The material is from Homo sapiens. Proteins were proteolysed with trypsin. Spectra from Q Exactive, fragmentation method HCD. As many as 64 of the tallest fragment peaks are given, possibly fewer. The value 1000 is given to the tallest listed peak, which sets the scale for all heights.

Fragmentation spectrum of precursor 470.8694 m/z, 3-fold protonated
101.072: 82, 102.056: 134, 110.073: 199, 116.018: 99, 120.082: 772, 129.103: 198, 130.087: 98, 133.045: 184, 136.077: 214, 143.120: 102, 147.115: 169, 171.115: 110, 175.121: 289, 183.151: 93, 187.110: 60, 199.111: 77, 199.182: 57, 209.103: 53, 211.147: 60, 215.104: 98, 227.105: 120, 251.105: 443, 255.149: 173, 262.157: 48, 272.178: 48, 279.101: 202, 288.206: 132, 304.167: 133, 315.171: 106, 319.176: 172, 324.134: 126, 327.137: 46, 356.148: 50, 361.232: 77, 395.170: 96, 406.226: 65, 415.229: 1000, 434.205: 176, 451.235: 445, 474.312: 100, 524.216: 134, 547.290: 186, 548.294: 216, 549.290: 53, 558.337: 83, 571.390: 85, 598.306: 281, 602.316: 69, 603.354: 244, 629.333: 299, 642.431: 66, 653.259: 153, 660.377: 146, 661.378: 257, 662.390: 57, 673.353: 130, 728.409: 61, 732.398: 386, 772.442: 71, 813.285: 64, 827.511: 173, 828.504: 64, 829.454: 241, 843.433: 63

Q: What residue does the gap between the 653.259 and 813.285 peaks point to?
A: The spacing comes out at 160.026. That corresponds to cysteine (C) with carbamidomethylation, residue mass 160.031.

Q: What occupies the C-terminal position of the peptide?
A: R (arginine).

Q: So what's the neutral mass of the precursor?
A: Result 1409.586 Da; calc: (m/z − 1.00728) × 3.

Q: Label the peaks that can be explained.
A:
- 175.121: y1+
- 304.167: y2+
- 451.235: y3+
- 598.306: y4+
- 324.134: b3+
- 395.170: b4+
- 524.216: b5+
- 653.259: b6+
- 327.137: b6++
- 813.285: b7+
- 434.205: y3-NH3+
- 102.056: imm(E)
- 110.073: imm(H)
- 120.082: imm(F)
- 133.045: imm(C(cam))

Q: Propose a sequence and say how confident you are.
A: DAHAEEC[+57.0215]FFER, 99%

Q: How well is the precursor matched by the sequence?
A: A theoretical m/z of 470.8629 puts the error at +13.7 ppm.

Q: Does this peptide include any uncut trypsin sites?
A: There are none.